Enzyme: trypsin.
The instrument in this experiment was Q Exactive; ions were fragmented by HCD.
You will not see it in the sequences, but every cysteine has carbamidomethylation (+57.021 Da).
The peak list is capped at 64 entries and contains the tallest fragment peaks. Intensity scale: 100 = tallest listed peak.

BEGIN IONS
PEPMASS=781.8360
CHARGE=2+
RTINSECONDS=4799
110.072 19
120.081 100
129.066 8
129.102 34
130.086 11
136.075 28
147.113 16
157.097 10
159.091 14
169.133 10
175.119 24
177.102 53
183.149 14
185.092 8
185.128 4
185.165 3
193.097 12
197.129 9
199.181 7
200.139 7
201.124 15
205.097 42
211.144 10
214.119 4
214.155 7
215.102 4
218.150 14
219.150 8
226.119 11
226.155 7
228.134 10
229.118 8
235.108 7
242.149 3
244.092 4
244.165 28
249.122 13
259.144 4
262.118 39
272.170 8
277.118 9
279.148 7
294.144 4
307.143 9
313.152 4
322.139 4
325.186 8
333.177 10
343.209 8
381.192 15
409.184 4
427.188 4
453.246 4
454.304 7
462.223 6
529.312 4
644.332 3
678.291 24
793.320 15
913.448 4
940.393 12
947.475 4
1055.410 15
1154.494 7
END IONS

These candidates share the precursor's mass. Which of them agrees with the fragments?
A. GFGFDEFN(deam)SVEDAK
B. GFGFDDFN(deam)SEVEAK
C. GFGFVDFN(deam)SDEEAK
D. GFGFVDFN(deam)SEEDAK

GFGFVDFN(deam)SEEDAK, listed as D. b and y ions with a match: 8 for A, 6 for B, 10 for C and 12 for D.

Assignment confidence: 99%
Labelled peaks:
y1: 147.113
y2: 218.150
y3: 333.177
y4: 462.223
y6: 678.291
y7: 793.320
y8: 940.393
y9: 1055.410
y10: 1154.494
b2: 205.097
b3: 262.118
b4: 409.184
y1-H2O: 129.102
y1-NH3: 130.086
y2-H2O: 200.139
y2-NH3: 201.124
a2: 177.102
a4: 381.192
internal VD: 215.102
immonium F: 120.081